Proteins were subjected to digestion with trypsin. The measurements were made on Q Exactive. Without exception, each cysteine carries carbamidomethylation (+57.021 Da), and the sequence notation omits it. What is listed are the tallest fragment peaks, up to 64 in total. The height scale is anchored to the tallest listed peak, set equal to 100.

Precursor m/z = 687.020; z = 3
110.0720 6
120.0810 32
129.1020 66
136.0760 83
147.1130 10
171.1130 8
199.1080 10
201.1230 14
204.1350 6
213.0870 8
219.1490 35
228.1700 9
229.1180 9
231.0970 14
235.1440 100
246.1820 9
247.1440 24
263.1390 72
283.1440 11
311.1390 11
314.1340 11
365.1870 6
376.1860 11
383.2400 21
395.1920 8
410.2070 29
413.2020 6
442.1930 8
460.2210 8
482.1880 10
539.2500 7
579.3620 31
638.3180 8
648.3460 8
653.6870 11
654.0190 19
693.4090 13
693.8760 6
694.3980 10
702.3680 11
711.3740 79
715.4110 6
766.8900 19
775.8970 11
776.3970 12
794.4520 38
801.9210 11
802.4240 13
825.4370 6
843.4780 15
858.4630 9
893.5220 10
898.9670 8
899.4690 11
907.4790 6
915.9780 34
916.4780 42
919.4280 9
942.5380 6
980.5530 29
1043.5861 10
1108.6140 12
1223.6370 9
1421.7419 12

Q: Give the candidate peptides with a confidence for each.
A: VYFVEPTDGASVTNPVHVK
Certainty: 0.99

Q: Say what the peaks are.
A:
mz,ion
110.0720,immonium H
120.0810,immonium F
129.1020,y1-H2O
136.0760,immonium Y
147.1130,y1
171.1130,PT-CO internal
199.1080,PT internal
201.1230,VT internal
219.1490,FV-CO internal
228.1700,y2-H2O
229.1180,VE internal
235.1440,a2
246.1820,y2
247.1440,FV internal
263.1390,b2
283.1440,YF-CO internal
311.1390,YF internal
314.1340,PTD internal
376.1860,FVE internal
383.2400,y3
410.2070,b3
442.1930,PTDGA internal
539.2500,YFVE internal
579.3620,y5
638.3180,b5
693.4090,y6
702.3680,y14-H2O++
711.3740,y14++
766.8900,y15-H2O++
775.8970,y15++
776.3970,y15++ isotope
794.4520,y7
825.4370,y16++
893.5220,y8
898.9670,y17++
899.4690,y17++ isotope
980.5530,y9
1108.6140,y11
1223.6370,y12
1421.7419,y14

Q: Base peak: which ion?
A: The annotation at m/z 235.1440 is a2, which stands for the first 2 residues (VY), charge 1+, minus CO.